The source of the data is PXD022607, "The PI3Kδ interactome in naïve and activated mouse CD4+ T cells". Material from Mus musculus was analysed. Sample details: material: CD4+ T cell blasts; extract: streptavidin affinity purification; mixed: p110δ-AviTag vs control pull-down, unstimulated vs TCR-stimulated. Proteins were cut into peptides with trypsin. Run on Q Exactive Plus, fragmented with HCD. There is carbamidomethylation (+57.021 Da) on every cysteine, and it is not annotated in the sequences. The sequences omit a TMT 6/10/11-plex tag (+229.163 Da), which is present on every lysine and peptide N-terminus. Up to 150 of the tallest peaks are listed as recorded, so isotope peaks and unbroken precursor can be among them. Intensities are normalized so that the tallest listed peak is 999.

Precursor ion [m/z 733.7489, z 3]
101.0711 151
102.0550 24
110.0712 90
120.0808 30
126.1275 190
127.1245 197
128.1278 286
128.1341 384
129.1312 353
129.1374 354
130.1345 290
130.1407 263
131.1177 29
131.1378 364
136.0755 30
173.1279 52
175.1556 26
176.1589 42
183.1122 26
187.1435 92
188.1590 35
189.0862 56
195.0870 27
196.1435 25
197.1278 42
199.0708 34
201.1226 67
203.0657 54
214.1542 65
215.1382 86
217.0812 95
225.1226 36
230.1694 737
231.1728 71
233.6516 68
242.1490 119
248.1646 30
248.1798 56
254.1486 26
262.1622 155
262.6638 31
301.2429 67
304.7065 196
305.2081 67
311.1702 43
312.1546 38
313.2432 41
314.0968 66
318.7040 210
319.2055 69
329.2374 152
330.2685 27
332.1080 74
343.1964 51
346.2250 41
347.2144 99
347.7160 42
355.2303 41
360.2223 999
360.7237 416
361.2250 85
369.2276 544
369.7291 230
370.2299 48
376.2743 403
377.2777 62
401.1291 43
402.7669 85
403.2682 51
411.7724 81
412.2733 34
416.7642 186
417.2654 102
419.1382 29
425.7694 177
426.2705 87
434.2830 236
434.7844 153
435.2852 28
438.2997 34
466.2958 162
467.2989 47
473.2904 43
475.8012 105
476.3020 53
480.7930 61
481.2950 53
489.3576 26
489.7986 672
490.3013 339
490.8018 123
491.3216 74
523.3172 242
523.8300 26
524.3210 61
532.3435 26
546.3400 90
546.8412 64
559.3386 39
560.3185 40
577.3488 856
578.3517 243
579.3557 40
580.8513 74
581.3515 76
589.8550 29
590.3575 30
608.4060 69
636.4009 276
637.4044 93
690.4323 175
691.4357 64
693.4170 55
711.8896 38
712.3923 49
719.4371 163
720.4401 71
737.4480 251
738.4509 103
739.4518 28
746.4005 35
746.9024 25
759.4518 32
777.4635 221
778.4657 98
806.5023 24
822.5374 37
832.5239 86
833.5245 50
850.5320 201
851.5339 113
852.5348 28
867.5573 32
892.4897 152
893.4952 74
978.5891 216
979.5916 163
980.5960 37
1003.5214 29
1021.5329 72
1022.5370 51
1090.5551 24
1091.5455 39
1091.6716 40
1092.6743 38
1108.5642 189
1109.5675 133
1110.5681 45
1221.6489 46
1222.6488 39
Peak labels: y1 +K = 376.2743; y3 +SN = 577.3488; y4 +L = 690.4323; y5 +S = 777.4635; y6 +D = 892.4897; y7 +E = 1021.5329; y8 +S = 1108.5642; y9 +I = 1221.6489; b1 +V = 329.2374; b2 +H = 466.2958; b2(2+) = 233.6516; b3 +G = 523.3172; b3(2+) = 262.1622; b4 +L = 636.4009; b4(2+) = 318.7040; b5 +T = 737.4480; b5(2+) = 369.2276; b6 +L = 850.5320; b6(2+) = 425.7694; b7 +Q = 978.5891; b7(2+) = 489.7986; b8 +I = 1091.6716; b8(2+) = 546.3400; b9(2+) +S = 589.8550; b11(2+) +ED = 711.8896; y2-NH3 = 473.2904; y3-H2O = 559.3386; y3-NH3 = 560.3185; y5-H2O = 759.4518; y7-H2O = 1003.5214; y8-H2O = 1090.5551; y8-NH3 = 1091.5455; b5-H2O = 719.4371; b5-H2O(2+) = 360.2223; b6-H2O = 832.5239; b6-H2O(2+) = 416.7642; b7-H2O(2+) = 480.7930; b9-H2O(2+) = 580.8513; b12-H2O(2+) = 746.4005; a1 = 301.2429; a2 = 438.2997; a4 = 608.4060; a6 = 822.5374; int IS-CO = 173.1279; int IS-H2O = 183.1122; int LT-CO = 187.1435; int SE-CO = 189.0862; int HG = 195.0870; int LT-H2O = 197.1278; int SE-H2O = 199.0708; int IS = 201.1226; int DS = 203.0657; int LQ-CO = 214.1542; int LT = 215.1382; int SE = 217.0812; int LQ = 242.1490; int SED-H2O = 314.0968; int SED = 332.1080; int TLQ = 343.1964; int LQI = 355.2303; int SEDS = 419.1382; imm Q = 101.0711; imm E = 102.0550; imm H = 110.0712; intact tag = 230.1694; reporter ion = 126.1275; reporter ion = 127.1245; reporter ion = 128.1278; reporter ion = 128.1341; reporter ion = 129.1312; reporter ion = 129.1374; reporter ion = 130.1345; reporter ion = 130.1407; reporter ion = 131.1378; intact tag iso1 = 231.1728; b3(2+) iso1 = 262.6638; b4(2+) iso1 = 319.2055; b5-H2O(2+) iso1 = 360.7237; b5-H2O(2+) iso2 = 361.2250; b5(2+) iso1 = 369.7291; b5(2+) iso2 = 370.2299; y1 iso1 = 377.2777; b6-H2O(2+) iso1 = 417.2654; b6(2+) iso1 = 426.2705; b2 iso1 = 467.2989; b7-H2O(2+) iso1 = 481.2950; b7(2+) iso1 = 490.3013; b7(2+) iso2 = 490.8018; b3 iso1 = 524.3210; b8(2+) iso1 = 546.8412; y3 iso1 = 578.3517; y3 iso2 = 579.3557; b9-H2O(2+) iso1 = 581.3515; b9(2+) iso1 = 590.3575; b4 iso1 = 637.4044; y4 iso1 = 691.4357; b11(2+) iso1 = 712.3923; b5-H2O iso1 = 720.4401; b5 iso1 = 738.4509; b5 iso2 = 739.4518; b12-H2O(2+) iso1 = 746.9024; y5 iso1 = 778.4657; b6-H2O iso1 = 833.5245; b6 iso1 = 851.5339; b6 iso2 = 852.5348; y6 iso1 = 893.4952; b7 iso1 = 979.5916; b7 iso2 = 980.5960; y7 iso1 = 1022.5370; b8 iso1 = 1092.6743; y8 iso1 = 1109.5675; y8 iso2 = 1110.5681; y9 iso1 = 1222.6488
Interpretation: VHGLTLQISEDSLSNK (prob. 0.99)
Modified residues: only the fixed ones
Chemical formula: C90[13C]8H165N23[15N]2O31
Calculated monoisotopic mass: 2198.2312 Da
Stretches of unproven order: S14-N15